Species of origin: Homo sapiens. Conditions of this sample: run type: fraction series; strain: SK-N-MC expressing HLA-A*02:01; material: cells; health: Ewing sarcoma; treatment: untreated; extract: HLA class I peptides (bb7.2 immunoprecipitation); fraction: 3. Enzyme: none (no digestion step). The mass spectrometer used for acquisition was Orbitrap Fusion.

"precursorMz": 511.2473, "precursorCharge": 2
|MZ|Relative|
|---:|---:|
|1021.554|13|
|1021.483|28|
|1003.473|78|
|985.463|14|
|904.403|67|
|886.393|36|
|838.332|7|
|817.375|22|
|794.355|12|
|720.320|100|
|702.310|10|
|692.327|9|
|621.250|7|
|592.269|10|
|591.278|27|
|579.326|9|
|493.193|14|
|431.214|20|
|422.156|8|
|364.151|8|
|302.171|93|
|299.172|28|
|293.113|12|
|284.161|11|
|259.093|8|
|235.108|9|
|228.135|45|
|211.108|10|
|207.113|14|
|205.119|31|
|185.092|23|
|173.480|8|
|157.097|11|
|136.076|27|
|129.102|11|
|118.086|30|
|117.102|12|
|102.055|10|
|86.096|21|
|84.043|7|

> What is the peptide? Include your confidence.
1) VQAYEEPSV - confident

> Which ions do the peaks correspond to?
{"118.086": "y1", "205.119": "y2", "302.171": "y3", "431.214": "y4", "794.355": "y7", "228.135": "b2", "299.172": "b3", "591.278": "b5", "720.320": "b6", "817.375": "b7", "904.403": "b8", "284.161": "y3-18", "211.108": "b2-17", "702.310": "b6-18", "886.393": "b8-18", "692.327": "a6", "1021.483": "precursor", "157.097": "internal PS-28", "185.092": "internal PS", "207.113": "internal AY-28", "235.108": "internal AY", "259.093": "internal EE", "293.113": "internal YE", "364.151": "internal AYE", "422.156": "internal YEE", "493.193": "internal AYEE", "102.055": "immonium E", "136.076": "immonium Y"}

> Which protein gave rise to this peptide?
Ribonucleases P/MRP protein subunit POP1 (POP1, Q99575), residues 719 to 727.